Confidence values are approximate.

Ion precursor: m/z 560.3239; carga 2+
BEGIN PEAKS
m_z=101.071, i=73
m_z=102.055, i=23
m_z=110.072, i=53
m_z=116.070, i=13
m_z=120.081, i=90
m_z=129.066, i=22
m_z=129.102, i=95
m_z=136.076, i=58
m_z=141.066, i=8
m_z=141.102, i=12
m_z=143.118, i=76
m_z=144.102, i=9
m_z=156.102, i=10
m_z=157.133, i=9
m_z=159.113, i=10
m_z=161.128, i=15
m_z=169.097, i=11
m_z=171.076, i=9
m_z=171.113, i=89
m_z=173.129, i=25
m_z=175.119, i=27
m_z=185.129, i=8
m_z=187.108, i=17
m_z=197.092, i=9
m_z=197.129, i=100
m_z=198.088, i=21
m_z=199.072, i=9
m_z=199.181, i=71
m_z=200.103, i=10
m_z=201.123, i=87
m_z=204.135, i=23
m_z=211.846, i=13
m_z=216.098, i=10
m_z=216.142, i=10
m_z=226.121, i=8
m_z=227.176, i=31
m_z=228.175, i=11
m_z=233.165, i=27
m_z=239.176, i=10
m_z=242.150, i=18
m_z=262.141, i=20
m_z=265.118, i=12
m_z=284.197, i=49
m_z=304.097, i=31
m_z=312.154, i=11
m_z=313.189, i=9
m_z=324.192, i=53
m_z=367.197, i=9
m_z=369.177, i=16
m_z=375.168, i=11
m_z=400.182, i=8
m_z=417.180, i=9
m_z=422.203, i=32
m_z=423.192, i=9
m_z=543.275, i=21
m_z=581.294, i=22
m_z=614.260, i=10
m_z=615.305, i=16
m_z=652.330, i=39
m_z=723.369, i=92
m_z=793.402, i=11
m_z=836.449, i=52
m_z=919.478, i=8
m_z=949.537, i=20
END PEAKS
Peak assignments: no assignments
Peptide: no confident match

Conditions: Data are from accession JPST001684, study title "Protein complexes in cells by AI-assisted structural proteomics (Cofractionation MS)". Organism of origin: Bacillus subtilis subsp. subtilis str. 168. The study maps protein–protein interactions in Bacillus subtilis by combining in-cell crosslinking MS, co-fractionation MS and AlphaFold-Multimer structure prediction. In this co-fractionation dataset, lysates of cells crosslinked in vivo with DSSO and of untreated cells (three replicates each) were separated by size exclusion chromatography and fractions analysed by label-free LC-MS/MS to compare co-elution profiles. Recorded for this sample: strain: 168. The proteins were cleaved with trypsin. MS used: Q Exactive.